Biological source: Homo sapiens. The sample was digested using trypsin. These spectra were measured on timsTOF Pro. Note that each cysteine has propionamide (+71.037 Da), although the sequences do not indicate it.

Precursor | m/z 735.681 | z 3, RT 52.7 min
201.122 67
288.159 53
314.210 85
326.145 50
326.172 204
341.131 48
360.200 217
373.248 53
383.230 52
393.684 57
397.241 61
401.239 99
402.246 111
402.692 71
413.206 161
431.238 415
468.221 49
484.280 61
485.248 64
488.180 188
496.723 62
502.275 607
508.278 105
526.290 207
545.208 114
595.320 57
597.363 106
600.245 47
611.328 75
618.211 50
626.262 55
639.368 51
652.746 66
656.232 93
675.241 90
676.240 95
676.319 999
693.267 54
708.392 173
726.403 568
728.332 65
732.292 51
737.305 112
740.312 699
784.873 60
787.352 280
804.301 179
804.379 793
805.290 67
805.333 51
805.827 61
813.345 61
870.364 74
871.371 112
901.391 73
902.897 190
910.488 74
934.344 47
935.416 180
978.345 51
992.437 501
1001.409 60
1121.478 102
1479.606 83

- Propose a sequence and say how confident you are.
  TVLSPVEPSCEGMQCAAGQR
Probability: 99%
Competing matches: none close

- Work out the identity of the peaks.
  201.122 b2, 314.210 b3, 326.172 internal PVE, 360.200 y3, 373.248 a4, 383.230 b4-H2O, 401.239 b4, 402.692 y7^2, 413.206 internal SPVE, 431.238 y4, 468.221 y8^2, 485.248 y5-NH3, 488.180 internal EPSC, 496.723 y9^2, 502.275 y5, 597.363 b6, 676.240 internal PSCEGM, 676.319 y6, 708.392 b7-H2O, 726.403 b7, 740.312 y13^2, 787.352 y7-NH3, 804.379 y7, 902.897 y16^2, 910.488 b9, 935.416 y8, 992.437 y9, 1121.478 y10, 1479.606 y13

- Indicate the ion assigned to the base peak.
  m/z: 676.319 | Ion: y6 | Description: the last 6 residues (CAAGQR), charge 1+

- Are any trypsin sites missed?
  Zero missed sites.

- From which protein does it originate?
  IgGFc-binding protein (FCGBP, Q9Y6R7), residues 435 to 454.

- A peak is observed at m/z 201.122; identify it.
  mz=201.122; ion=b2; description=the first 2 residues (TV), charge 1+